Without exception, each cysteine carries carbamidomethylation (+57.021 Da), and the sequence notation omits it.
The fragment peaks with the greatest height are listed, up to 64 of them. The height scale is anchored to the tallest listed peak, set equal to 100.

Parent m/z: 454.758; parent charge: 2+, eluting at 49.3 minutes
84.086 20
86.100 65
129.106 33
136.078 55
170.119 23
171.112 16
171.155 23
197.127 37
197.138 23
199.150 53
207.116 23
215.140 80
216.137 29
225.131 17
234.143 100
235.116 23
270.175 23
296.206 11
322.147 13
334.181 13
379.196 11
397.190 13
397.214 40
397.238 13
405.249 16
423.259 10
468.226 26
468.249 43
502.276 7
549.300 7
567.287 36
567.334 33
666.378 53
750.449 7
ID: EIVVAYSK
Probability: 98%
Modifications: none
Elemental formula: C42H69N9O13
Backbone bonds with an ion: 4 of 7
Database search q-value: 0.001
Neutral mass: 907.501 Da
Stretches of unproven order: E1-I2, S7-K8
Ions assigned: 136.08 imm Y, 171.11 internal-VA, 215.14 a2, 216.14 y2-H2O, 234.14 y2, 379.20 y3-H2O, 397.21 y3, 423.26 b4-H2O, 468.25 y4, 549.30 y5-H2O, 666.38 y6

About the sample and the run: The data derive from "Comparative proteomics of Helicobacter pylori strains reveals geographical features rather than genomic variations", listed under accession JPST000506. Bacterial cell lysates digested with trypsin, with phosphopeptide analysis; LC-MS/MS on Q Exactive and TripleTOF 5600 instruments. Experimental condition: organism: Helicobacter pylori. Digestion protease: trypsin.